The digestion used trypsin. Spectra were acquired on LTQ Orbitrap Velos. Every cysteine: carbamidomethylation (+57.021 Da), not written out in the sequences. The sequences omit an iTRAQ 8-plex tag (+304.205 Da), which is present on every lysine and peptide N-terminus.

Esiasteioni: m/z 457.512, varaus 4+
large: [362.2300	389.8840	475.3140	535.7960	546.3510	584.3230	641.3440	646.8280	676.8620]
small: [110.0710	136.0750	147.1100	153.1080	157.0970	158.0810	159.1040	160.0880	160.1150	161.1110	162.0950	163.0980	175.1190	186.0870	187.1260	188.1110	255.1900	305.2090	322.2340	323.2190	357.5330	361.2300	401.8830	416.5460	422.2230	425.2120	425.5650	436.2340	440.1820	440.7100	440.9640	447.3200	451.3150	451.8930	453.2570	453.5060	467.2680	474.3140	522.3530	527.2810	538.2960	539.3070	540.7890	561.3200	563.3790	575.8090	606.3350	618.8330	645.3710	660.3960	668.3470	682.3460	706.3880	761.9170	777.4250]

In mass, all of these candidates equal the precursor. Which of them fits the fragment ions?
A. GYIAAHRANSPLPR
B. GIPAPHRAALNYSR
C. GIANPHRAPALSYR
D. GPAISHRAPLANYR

The answer is C, GIANPHRAPALSYR.

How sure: secure, 99%
Peaks accounted for: {"imm. H": 110.0710, "imm. Y": 136.0750, "y1": 175.1190, "int(AN)": 186.0870, "y9^3+": 357.5330, "b1": 362.2300, "y10^3+": 389.8840, "y3": 425.2120, "a2": 447.3200, "p-17^4+": 453.2570, "p-17^4+ 13C": 453.5060, "y8^2+": 467.2680, "b2": 475.3140, "y9-17^2+": 527.2810, "y9^2+": 535.7960, "y4": 538.2960, "b3": 546.3510, "y10-17^2+": 575.8090, "y10^2+": 584.3230, "y11^2+": 641.3440, "b10^2+": 645.3710, "b4": 660.3960, "y12-17^2+": 668.3470, "y12^2+": 676.8620, "y6": 706.3880, "y7": 777.4250}